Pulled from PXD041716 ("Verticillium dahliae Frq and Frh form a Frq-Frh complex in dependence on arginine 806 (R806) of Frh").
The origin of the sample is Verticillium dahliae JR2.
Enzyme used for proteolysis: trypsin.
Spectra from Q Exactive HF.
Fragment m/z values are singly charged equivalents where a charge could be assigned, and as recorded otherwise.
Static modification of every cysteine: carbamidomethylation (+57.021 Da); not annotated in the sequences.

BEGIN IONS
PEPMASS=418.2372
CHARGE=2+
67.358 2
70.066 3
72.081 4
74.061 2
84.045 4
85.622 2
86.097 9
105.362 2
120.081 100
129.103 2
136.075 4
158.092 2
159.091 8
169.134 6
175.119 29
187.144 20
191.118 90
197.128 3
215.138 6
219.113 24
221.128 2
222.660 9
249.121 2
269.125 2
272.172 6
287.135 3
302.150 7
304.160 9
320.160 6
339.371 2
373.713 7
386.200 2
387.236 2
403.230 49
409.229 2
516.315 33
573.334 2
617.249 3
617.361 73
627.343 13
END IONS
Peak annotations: {"175.119": "y1", "304.160": "y2", "403.230": "y3", "516.315": "y4", "617.361": "y5", "219.113": "b2", "320.160": "b3", "158.092": "y1-17", "287.135": "y2-17", "386.200": "y3-17", "373.713": "y6-18^2", "302.150": "b3-18", "191.118": "a2", "409.229": "parent-18^2", "187.144": "int(TI-28)", "197.128": "int(TI-18)", "215.138": "int(TI)", "221.128": "int(FT-28)", "249.121": "int(FT)", "72.081": "imm(V)", "74.061": "imm(T)", "84.045": "imm(E-18)", "86.097": "imm(L/I)", "120.081": "imm(F)"}
Candidate peptides:
  AFTIVER | very strong, 99%
Modified residues: none
Chemical formula: C38H62N10O11
Mass error: -0.1 ppm
Backbone bonds with an ion: 5 of 6
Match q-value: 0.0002
Stretches of unproven order: A1-F2